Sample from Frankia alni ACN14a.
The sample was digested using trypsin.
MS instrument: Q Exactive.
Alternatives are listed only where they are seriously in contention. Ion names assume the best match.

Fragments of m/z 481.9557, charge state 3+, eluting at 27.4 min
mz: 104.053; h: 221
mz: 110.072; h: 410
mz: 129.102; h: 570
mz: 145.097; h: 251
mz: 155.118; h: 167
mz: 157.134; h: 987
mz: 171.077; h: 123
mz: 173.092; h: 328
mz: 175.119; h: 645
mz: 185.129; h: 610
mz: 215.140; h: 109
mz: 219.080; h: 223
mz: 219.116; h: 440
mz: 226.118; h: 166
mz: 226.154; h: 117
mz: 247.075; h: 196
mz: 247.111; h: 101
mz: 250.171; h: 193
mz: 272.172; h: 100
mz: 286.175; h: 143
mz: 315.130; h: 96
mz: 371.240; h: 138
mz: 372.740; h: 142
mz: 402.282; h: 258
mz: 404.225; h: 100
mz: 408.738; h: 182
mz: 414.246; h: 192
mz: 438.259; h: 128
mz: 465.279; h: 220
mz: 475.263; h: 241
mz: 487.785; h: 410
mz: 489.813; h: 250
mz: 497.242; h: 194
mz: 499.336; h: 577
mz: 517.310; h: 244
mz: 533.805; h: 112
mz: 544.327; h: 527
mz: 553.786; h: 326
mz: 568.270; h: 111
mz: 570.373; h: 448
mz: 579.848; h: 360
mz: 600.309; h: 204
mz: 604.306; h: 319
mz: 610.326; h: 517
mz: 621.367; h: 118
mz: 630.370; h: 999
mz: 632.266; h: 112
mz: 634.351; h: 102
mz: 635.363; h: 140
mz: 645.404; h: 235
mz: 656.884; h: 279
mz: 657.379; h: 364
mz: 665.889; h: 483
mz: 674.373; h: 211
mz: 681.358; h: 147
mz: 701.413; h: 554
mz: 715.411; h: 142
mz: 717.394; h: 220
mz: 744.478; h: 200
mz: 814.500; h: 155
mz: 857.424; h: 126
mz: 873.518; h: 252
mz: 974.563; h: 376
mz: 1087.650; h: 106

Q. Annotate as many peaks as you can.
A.
ion	m/z
y1 +R	175.119
y3 +KV	402.282
y4 +D	517.310
y5 +K	645.404
y6 +V	744.478
y6++	372.740
y7 +E	873.518
y8 +T	974.563
y8++	487.785
y9 +L	1087.650
y9++	544.327
y10++ +A	579.848
y11++ +T	630.370
y12++ +A	665.889
b2 +LA	185.129
b3 +T	286.175
y11-H2O++	621.367
y12-H2O++	656.884
y12-NH3++	657.379
a2	157.134
internal AT-CO	145.097
internal AT	173.092
internal LT	215.140

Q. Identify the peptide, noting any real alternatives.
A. LATALTEVKDKVR - 99%

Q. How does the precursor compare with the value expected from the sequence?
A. The m/z calculates to 481.9558, so the error is -0.3 ppm.

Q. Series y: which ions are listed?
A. y1, y3, y4, y5, y6, y7, y8, y9, y10, y11 and y12.

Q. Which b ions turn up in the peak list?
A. b2 and b3.